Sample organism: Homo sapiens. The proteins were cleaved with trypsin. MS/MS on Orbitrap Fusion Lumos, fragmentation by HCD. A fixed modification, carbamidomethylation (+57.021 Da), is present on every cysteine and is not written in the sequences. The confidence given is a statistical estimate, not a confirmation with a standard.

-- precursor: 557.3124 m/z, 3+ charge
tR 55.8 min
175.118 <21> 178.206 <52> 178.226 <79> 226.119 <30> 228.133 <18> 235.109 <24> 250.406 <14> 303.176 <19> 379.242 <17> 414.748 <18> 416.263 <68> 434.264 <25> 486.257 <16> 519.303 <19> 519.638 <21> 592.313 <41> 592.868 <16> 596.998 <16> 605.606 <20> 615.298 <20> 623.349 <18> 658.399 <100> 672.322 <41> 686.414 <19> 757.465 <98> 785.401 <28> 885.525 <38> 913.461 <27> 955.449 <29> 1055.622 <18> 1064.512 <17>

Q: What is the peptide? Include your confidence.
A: DKELEGLQVK[GG]IQR
Confidence in the match: almost certain

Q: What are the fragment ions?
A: 175.118 -> y1; 226.119 -> b2-H2O; 228.133 -> internal QV; 303.176 -> y2; 379.242 -> y5^2; 416.263 -> y3; 486.257 -> b4; 615.298 -> b5; 658.399 -> y4; 672.322 -> b6; 757.465 -> y5; 785.401 -> b7; 885.525 -> y6; 913.461 -> b8; 1055.622 -> y8

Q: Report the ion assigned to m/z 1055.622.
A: What appears at m/z 1055.622 is y8, namely the last 8 residues (GLQVKIQR), charge 1+.

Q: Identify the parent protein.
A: Alpha-taxilin (TXLNA, P40222), residues 454 to 466.

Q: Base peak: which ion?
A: m/z 658.399 is labelled y4, which refers to the last 4 residues (KIQR), charge 1+.